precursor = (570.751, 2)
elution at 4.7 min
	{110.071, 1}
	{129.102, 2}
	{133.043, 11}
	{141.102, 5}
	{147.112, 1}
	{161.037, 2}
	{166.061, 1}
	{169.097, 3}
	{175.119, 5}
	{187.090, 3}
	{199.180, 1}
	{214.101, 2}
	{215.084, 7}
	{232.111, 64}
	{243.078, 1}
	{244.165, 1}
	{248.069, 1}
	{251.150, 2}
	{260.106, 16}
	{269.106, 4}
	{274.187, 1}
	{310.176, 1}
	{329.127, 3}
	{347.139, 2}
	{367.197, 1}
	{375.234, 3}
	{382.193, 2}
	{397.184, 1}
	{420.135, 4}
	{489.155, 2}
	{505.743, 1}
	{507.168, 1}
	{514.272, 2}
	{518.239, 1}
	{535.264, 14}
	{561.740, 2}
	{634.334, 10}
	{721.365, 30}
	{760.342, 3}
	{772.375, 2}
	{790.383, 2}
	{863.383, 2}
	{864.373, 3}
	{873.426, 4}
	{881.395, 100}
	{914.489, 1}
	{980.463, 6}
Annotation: 133.043 a1+ | 175.119 y1+ | 232.111 a2+ | 248.069 int C(+57.02)S | 260.106 b2+ | 274.187 y2+ | 329.127 int VC(+57.02)S-H2O | 347.139 int VC(+57.02)S | 375.234 y3+ | 420.135 b3+ | 489.155 b4-H2O+ | 507.168 b4+ | 518.239 y4-NH3+ | 535.264 y4+ | 561.740 precursor-H2O++ | 634.334 y5+ | 721.365 y6+ | 863.383 y7-H2O+ | 864.373 y7-NH3+ | 881.395 y7+ | 980.463 y8+
Possible sequences: {"C(+57.02)VC(+57.02)SVC(+57.02)TVR": 0.99}
PTMs: carbamidomethylation on C1, carbamidomethylation on C3 and carbamidomethylation on C6; Molecular formula: C43H77N15O15S3; Explained intensity: 82%; Measured neutral mass: 1139.487 Da; Residues the ladder does not order: none

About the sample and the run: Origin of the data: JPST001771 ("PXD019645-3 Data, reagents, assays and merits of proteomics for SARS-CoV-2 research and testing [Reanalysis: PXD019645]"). Experimental condition: material: cells. Digestion was done with trypsin. The peptides were measured on Orbitrap Fusion Lumos.